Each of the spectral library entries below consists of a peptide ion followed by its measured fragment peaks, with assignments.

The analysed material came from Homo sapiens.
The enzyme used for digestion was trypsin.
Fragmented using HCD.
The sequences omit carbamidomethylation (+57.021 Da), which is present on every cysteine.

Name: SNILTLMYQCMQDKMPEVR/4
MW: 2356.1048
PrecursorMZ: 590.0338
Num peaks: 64
101.071 182 immonium Q
104.053 400 immonium M
119.049 80
120.081 147
129.102 206
136.075 999 immonium Y
143.118 109
157.061 79
175.119 202 y1+
181.096 106
187.144 349 internal LT-CO
199.180 117
202.082 499 b2+
215.139 318 internal LT
230.113 107
243.133 113
266.636 114
267.115 99
270.145 97
274.187 480 y2+
292.129 110 internal YQ
310.213 109
315.165 244 b3+
322.152 208
331.157 248
398.201 82
461.192 457
500.282 727 y4+
511.287 195 b5-H2O+
532.266 204
560.259 365
567.274 100 y9++
581.323 124
594.787 82
607.347 80
624.372 170 b6-H2O+
631.322 268 y5+
643.293 147
647.290 304 y10++
651.330 157
661.308 143
665.361 129
702.313 161 y11-H2O++
702.808 357 y11-NH3++
710.365 144
711.317 169 y11++
736.383 318
759.414 259 y6+
761.371 78
785.918 191
789.365 376
792.850 415 y12++
841.440 92
851.442 153
858.372 191 y13++
873.427 347
964.527 112
972.500 108
1002.499 121 y8+
1059.528 279
1133.548 96 y9+
1188.571 184
1293.580 77 y10+
1301.648 80
Est. probability: 0.99

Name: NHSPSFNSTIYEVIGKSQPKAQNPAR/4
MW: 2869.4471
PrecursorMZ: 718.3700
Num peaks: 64
110.072 109 immonium H
120.081 253 immonium F
129.102 264
136.075 612 immonium Y
175.118 228 y1+
185.092 155 internal SP
185.164 92
186.123 145 internal GK
201.123 57
213.087 165
219.100 117
235.082 497 b2-NH3+
249.159 89
252.108 803 b2+
254.112 57
265.117 184 internal YE-CO
293.112 336 internal YE
313.023 129
321.129 55 b3-H2O+
322.113 274 b3-NH3+
339.137 232 b3+
343.207 152 y3+
376.149 145
392.182 204 internal YEV
427.180 106 b8-H2O++
441.250 139 y8++
446.196 56
457.249 148 y4+
460.188 115
465.198 110
468.701 162
471.211 121
477.704 91 b9-H2O++
505.268 55 internal IYEV
523.227 98 b5+
534.247 115 b10-H2O++
585.308 150 y5+
595.994 94 y16+++
596.315 113
612.842 135 y11++
641.353 715 y12++
656.346 405 y6+
657.341 101
670.290 124 b6+
697.894 598 y13++
747.428 421 y14++
811.955 324 y15++
844.771 104 y23+++
881.492 999 y8+
893.481 653 y16++
936.395 170
950.025 119 y17++
954.401 277 b9-H2O+
972.411 97 b9+
992.526 78 y9-NH3+
1000.545 106 y18++
1009.550 154 y9+
1044.060 103 y19++
1044.557 163 y19++ isotope
1067.494 127 b10-H2O+
1085.499 120 b10+
1096.582 446 y10+
1101.584 125
1281.695 250 y12+
Est. probability: 0.99

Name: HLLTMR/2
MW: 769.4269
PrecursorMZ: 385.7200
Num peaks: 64
110.073 853 immonium H
120.082 148
129.104 150
136.077 107
138.067 67
147.115 39
158.094 61 y1-NH3+
167.057 46
175.121 198 y1+
178.136 83
206.131 34
209.106 33
219.151 53
221.087 25
223.157 577 a2+
225.045 154
226.045 23
226.121 32
233.097 29 internal TM
234.125 23
234.147 33
237.993 66
239.097 119
239.164 26
251.152 434 b2+
281.982 74
283.147 51
289.136 70 y2-NH3+
295.106 54
299.065 30
306.162 31 y2+
329.186 136
335.194 49
346.186 61
346.227 65 b3-H2O+
351.177 37
374.224 30
376.718 40 p-H2O++
390.183 70 y3-NH3+
394.224 23
407.210 121 y3+
422.219 121
432.248 42
447.275 28 b4-H2O+
455.757 59
476.271 28
477.225 87
492.229 39
502.286 54 y4-H2O+
503.269 51 y4-NH3+
518.278 40
520.296 999 y4+
529.292 36
535.305 77
543.282 30
548.265 100
606.340 24
616.359 29 y5-NH3+
619.342 90
620.310 32
631.368 36
633.381 839 y5+
657.362 107
747.444 78
Est. probability: 0.90